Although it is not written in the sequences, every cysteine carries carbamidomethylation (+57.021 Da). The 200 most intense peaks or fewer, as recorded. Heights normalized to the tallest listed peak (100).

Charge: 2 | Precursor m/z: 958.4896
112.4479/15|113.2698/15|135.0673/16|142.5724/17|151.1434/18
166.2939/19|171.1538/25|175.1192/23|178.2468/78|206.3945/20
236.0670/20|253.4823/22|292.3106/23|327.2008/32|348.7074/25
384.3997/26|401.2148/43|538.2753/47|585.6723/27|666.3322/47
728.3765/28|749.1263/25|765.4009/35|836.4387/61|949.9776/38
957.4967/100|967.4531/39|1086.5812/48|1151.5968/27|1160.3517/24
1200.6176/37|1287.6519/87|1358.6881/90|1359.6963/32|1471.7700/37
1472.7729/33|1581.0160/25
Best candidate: NTTQLASNHIAVQHPER
Estimated confidence: 99%
PTMs: none
Molecular formula: C80H130N28O27
Calculated mass: 1914.9660 Da
Cleavages seen: 12 of 16
Neutral mass: 1914.965 Da
Fragment matches: 1358.6881 [y12]; 1287.6519 [y11]; 836.4387 [y7]; 1086.5812 [y9]; 666.3322 [y5]; 538.2753 [y4]; 401.2148 [y3]; 967.4531 [b9]; 949.9776 [precursor-NH3 2+]; 1471.7700 [y13]; 1200.6176 [y10]; 765.4009 [y6]; 1472.7729 [y13 isotope]; 1359.6963 [y12 isotope]; 1151.5968 [b11]; 175.1192 [y1]

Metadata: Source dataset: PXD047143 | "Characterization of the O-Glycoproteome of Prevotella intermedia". Species sampled: Prevotella intermedia ATCC 25611 = DSM 20706. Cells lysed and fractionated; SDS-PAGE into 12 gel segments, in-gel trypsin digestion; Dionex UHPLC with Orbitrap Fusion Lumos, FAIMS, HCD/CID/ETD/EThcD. The sample: strain: ATCC 25611. Enzyme: trypsin. Recorded on Orbitrap Fusion Lumos.